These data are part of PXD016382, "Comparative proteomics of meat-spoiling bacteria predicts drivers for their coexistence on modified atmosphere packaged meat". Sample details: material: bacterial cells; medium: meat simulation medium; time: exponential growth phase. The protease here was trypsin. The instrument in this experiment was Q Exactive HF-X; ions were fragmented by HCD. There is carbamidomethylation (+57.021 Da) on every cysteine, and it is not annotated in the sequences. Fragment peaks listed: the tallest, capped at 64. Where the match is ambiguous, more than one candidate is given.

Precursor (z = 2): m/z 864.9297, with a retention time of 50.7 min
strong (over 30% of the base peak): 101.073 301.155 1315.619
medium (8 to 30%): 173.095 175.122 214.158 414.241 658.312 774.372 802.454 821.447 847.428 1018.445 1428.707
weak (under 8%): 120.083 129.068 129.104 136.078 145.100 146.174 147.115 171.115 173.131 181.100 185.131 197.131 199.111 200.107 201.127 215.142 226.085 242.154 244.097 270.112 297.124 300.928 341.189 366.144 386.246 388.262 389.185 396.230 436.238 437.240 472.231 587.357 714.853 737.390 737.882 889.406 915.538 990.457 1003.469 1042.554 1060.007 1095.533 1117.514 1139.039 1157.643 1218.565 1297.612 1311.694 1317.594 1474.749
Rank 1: TAQLPTVEDYCYIR 0.99
Mods: only the fixed ones; Molecular formula: C76H117N19O25S; Matched intensity: 67%; Bond coverage: 9 of 13; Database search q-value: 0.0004; From protein: Uncharacterized protein (CNY62_05380, A0A1D2L3L7); Location: 259-272; Species: Brochothrix thermosphacta; Neutral mass: 1727.845 Da; Order taken from the database: T1-A2, Y10-I13
Labelled peaks:
101.073,Q immonium
136.078,Y immonium
145.100,a_2
171.115,int. PT-CO
173.095,b_2
173.131,int. TV-CO
175.122,y_1
181.100,int. PT-H2O
199.111,int. PT
200.107,int. AQ
201.127,int. TV
214.158,int. QL-CO
242.154,int. QL
301.155,b_3
386.246,a_4
396.230,b_4-H2O
414.241,b_4
658.312,y_10 2+
714.853,y_11 2+
774.372,y_5
889.406,y_6
1018.445,y_7
1117.514,y_8
1218.565,y_9
1297.612,y_10-H2O
1315.619,y_10
1428.707,y_11